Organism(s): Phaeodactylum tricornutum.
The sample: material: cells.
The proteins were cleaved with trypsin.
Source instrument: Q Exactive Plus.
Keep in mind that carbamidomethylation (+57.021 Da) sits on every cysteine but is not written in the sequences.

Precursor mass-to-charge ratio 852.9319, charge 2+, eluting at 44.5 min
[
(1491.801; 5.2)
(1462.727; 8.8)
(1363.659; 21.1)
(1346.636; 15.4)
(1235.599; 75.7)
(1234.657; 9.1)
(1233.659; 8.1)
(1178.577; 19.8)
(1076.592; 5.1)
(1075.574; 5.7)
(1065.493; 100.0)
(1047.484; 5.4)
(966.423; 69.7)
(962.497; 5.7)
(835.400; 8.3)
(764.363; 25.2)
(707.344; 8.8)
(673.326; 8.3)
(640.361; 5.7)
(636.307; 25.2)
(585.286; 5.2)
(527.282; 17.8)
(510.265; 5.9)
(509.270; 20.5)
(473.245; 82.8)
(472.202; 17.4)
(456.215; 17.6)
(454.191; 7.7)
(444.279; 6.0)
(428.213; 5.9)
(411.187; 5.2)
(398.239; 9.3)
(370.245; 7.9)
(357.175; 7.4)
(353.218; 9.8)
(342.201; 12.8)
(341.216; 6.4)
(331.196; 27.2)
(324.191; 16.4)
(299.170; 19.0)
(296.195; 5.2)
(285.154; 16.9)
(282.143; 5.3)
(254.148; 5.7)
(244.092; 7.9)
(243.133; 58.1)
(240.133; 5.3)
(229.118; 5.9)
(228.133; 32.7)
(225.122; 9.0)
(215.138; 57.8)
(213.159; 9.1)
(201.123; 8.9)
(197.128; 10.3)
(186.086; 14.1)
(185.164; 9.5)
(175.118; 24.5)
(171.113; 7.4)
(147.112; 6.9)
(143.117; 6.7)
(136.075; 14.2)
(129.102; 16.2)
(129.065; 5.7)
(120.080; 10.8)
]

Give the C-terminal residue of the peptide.
That is arginine (R).

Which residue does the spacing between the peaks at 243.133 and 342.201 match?
Subtraction gives 99.068, which matches the residue mass of valine (V) (99.068).

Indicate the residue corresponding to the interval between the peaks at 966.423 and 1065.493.
Subtraction gives 99.070, which matches the residue mass of valine (V) (99.068).

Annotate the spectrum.
175.12 -> y1, 473.25 -> y4, 636.31 -> y5, 707.34 -> y6, 764.36 -> y7, 966.42 -> y9, 1065.49 -> y10, 1178.58 -> y11, 1235.60 -> y12, 1363.66 -> y13, 1462.73 -> y14, 243.13 -> b2, 342.20 -> b3, 527.28 -> b5, 640.36 -> b6, 456.22 -> y4-17, 1047.48 -> y10-18, 1346.64 -> y13-17, 673.33 -> y13-18^2, 225.12 -> b2-18, 324.19 -> b3-18, 509.27 -> b5-18, 215.14 -> a2, 129.07 -> internal GA, 143.12 -> internal GI-28, 171.11 -> internal GI, 185.16 -> internal IV-28, 186.09 -> internal QG, 213.16 -> internal IV, 228.13 -> internal VQ, 285.15 -> internal VQG, 299.17 -> internal QGI, 341.22 -> internal IVQ, 398.24 -> internal IVQG, 136.08 -> imm(Y)

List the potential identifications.
EIVQGIVDSGAYPSNR
Match probability: 0.99